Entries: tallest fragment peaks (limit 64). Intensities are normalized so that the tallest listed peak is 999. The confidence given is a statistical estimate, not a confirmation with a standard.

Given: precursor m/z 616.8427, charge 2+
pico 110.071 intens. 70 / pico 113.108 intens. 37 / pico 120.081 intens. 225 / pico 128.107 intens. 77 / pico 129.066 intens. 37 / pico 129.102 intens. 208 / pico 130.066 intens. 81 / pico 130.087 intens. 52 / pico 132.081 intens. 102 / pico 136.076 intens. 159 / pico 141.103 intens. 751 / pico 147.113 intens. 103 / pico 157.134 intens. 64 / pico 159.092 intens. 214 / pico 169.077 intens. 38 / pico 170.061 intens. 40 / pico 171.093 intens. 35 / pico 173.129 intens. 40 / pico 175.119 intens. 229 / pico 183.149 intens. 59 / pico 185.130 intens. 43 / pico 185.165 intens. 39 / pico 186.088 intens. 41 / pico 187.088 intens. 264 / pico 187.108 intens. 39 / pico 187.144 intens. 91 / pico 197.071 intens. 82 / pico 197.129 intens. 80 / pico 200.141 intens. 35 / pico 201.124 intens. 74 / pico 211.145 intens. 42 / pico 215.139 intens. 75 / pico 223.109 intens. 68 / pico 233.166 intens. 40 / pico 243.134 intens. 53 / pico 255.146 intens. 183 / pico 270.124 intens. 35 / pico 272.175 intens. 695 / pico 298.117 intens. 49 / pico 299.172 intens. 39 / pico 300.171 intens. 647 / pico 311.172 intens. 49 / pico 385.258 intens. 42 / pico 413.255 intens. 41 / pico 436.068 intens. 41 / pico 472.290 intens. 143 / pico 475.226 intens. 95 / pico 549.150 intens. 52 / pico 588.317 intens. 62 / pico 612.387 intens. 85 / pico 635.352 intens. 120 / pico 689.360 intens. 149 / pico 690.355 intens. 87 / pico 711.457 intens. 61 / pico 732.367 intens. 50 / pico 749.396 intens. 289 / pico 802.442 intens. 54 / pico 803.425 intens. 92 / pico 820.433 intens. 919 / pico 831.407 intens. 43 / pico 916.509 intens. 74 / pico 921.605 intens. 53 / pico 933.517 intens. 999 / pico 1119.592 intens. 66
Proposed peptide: LWIANYSLPR
Assignment confidence: very high
Lower-ranked matches: -
Chemical formula: C59H89N15O14
Theoretical neutral mass: 1231.6713 Da
Precursor error: -0.4 ppm
Share of listed intensity explained: 58%
Cleavages seen: 9 of 9
Source protein: U4/U6 small nuclear ribonucleoprotein Prp4 (PRPF4, O43172)
Species: Homo sapiens
Residues the ladder does not order: none
Ion assignments: 136.076 is immonium Y, 157.134 is internal-IA-CO, 159.092 is immonium W, 173.129 is internal-SL-CO, 175.119 is y1, 183.149 is internal-LP-CO, 185.130 is internal-IA, 186.088 is internal-AN, 201.124 is internal-SL, 211.145 is internal-LP, 255.146 is y2-NH3, 272.175 is y2, 299.172 is internal-IAN, 300.171 is b2, 385.258 is y3, 413.255 is b3, 472.290 is y4, 635.352 is y5, 732.367 is y6-NH3, 749.396 is y6, 820.433 is y7, 831.407 is b7-NH3, 933.517 is y8, 1119.592 is y9

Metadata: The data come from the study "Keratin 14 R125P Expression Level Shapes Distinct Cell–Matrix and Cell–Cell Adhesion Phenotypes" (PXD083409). Biological source: Homo sapiens. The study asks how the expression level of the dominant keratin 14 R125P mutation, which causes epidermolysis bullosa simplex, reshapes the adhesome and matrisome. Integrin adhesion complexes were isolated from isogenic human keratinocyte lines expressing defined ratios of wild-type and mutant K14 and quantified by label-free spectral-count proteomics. enzyme=trypsin. Source instrument: Q Exactive HF.